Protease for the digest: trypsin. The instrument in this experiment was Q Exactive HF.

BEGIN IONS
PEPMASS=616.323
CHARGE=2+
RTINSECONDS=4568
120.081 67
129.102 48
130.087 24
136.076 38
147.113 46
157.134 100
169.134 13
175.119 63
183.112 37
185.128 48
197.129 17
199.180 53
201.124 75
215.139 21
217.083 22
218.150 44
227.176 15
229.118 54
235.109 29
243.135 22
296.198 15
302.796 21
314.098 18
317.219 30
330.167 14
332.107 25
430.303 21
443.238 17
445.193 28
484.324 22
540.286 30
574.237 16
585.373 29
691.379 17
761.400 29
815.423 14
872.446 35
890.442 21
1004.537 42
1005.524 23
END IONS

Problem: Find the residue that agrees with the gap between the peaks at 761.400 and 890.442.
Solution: The match is glutamate (E): gap 129.042, residue mass 129.043.

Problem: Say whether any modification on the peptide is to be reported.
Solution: No reportable modification.

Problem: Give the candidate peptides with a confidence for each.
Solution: LDLEDSELVAK
Reliability: secure

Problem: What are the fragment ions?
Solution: {"y_1-H2O": 129.102, "y_1-NH3": 130.087, "y_1": 147.113, "a_2": 201.124, "y_2": 218.150, "b_2": 229.118, "int EDS-H2O": 314.098, "y_3": 317.219, "int SEL": 330.167, "int EDS": 332.107, "y_4": 430.303, "int LEDS": 445.193, "y_7": 761.400, "y_8": 890.442}

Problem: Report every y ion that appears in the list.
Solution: y1, y2, y3, y4, y7 and y8.